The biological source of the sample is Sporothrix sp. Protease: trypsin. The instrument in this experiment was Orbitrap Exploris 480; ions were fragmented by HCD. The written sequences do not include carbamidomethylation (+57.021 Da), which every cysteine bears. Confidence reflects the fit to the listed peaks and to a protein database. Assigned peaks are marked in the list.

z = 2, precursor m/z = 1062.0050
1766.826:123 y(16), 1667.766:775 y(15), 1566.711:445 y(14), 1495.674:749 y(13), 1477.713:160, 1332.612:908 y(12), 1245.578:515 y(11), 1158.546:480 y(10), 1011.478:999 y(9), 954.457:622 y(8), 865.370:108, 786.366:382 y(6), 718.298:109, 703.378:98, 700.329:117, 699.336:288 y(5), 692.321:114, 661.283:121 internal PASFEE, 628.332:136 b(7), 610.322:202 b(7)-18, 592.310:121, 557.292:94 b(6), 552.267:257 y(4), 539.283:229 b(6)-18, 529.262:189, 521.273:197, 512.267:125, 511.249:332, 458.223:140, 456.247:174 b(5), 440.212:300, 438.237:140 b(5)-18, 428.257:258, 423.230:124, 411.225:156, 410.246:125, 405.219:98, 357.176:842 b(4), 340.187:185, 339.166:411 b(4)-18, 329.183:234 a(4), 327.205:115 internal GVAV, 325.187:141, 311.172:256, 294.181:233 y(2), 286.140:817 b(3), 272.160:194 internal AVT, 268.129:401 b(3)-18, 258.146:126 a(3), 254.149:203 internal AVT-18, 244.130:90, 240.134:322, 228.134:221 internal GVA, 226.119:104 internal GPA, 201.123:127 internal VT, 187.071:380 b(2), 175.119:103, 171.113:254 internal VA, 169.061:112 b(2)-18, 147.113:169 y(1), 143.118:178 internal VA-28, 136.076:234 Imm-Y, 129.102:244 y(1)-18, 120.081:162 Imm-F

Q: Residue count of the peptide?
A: Residues: 20.

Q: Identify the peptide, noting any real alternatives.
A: {"EGVAVTAYSSFGPASFEEFK": 0.99}

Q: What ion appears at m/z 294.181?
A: The signal at m/z 294.181 is annotated y(2): the last 2 residues (FK), charge 1+.

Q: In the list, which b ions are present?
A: b2, b3, b4, b5, b6 and b7.